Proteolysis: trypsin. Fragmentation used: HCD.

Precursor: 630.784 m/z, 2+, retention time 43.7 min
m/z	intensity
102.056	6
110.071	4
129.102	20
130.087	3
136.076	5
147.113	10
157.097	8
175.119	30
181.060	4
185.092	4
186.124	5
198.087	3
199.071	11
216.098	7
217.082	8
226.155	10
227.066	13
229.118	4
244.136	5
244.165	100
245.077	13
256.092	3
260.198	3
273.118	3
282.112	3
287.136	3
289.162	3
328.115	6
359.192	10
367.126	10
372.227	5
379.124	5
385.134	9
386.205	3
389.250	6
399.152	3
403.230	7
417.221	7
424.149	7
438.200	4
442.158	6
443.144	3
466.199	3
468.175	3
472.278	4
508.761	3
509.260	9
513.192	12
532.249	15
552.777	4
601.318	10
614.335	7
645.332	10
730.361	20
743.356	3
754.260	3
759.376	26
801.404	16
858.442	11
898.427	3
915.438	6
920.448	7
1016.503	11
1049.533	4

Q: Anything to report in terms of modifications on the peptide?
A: Nope.

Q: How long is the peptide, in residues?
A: Its length is 11 residues.

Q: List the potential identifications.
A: EDTNAEEIDPK (0.99)

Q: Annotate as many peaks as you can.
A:
147.113: y1 +K
244.165: y2 +P
359.192: y3 +D
472.278: y4 +I
601.318: y5 +E
730.361: y6 +E
801.404: y7 +A
915.438: y8 +N
245.077: b2 +ED
129.102: y1-H2O
130.087: y1-NH3
226.155: y2-H2O
227.066: b2-H2O
328.115: b3-H2O
442.158: b4-H2O
443.144: b4-NH3
513.192: b5-H2O
102.056: a1
217.082: a2
198.087: TN-H2O internal
216.098: TN internal
229.118: ID internal
287.136: TNA internal
Likely interfering peptide: EDGTVNIDQNR (2+, m/z 630.79): y1 175.119, y2 289.162, y3 417.221, y4 532.249, y5 645.332, y6 759.376, y7 858.442